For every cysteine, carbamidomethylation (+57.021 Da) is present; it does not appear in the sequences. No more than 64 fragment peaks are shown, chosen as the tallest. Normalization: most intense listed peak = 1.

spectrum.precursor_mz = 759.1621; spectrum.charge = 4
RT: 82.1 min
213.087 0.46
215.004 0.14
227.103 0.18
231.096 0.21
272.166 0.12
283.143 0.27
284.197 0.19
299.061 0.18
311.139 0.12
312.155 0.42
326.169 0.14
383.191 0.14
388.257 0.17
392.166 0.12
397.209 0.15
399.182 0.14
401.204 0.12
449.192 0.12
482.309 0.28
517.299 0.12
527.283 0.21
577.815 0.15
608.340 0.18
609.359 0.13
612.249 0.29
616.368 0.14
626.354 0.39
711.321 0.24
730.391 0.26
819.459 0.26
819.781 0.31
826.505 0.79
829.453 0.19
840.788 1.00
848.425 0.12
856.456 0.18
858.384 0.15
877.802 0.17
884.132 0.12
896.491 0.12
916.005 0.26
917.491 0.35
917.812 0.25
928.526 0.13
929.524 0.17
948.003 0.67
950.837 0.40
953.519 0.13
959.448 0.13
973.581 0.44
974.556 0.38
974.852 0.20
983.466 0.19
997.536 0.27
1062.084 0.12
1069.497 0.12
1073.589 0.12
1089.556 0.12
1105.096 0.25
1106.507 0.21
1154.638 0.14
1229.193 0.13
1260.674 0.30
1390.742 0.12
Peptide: IAVTEPDVSKVPFM[+15.9949]IDSSKFPIVEAGLK, 90%
Chemical formula: C139H225N31O42S
Calculated monoisotopic mass: 3032.6144 Da
Intensity explained: 44%
Source protein: Methionine synthase (MTR, D7FUT0)
Location: 382-409
Measured neutral mass: 3032.619 Da
Fragment assignments: 388.257 -> y(4), 517.299 -> y(5), 616.368 -> y(6), 826.505 -> y(8), 973.581 -> y(9), 1390.742 -> y(13), 948.003 -> y(17) 2+, 997.536 -> y(18) 2+, 1105.096 -> y(20) 2+, 1154.638 -> y(21) 2+, 1260.674 -> y(23) 2+, 840.788 -> y(23) 3+, 917.491 -> y(25) 3+, 284.197 -> b(3), 916.005 -> y(17)-CH4SO 2+, 312.155 -> int PDV, 392.166 -> int PFM[+15.9949], 401.204 -> int AVTE, 527.283 -> int PDVSK, 626.354 -> int PDVSKV

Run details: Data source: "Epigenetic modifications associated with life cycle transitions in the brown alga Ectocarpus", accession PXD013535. The sample originates from Ectocarpus siliculosus. For digestion, trypsin was used. MS instrument: Q Exactive HF-X | fragmentation: HCD.